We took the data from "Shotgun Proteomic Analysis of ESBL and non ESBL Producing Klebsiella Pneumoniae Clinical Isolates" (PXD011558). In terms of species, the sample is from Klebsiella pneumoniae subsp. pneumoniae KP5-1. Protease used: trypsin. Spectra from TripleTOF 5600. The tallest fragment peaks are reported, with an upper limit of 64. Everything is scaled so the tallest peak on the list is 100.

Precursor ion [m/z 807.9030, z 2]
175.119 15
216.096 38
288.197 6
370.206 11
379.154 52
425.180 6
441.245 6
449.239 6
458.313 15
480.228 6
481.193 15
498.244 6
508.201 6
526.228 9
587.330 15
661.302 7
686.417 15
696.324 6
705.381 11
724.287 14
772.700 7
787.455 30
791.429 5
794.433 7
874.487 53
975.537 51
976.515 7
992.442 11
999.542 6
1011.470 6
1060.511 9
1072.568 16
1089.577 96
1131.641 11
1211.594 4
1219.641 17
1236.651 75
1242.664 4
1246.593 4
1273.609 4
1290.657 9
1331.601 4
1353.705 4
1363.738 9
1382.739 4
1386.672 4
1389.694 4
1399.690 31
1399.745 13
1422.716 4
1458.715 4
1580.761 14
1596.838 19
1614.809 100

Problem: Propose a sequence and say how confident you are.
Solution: TNYFNTSTVEAVIR 99%

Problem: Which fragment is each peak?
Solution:
y1	175.119
b2	216.096
y2	288.197
b3	379.154
int(NYF)	425.180
y4	458.313
b4-H2O	508.201
b4	526.228
y5	587.330
y6	686.417
b6-NH3	724.287
y7	787.455
y8	874.487
y9	975.537
b9-NH3	1011.470
y10-NH3	1072.568
y10	1089.577
y11-NH3	1219.641
y11	1236.651
y12	1399.745
b13-H2O	1422.716
precursor	1614.809

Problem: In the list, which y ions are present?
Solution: y1, y2, y4, y5, y6, y7, y8, y9, y10, y11 and y12.

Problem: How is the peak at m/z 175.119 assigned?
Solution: The signal at m/z 175.119 is annotated y1: the last residue (R), charge 1+.

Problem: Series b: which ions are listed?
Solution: b2, b3 and b4.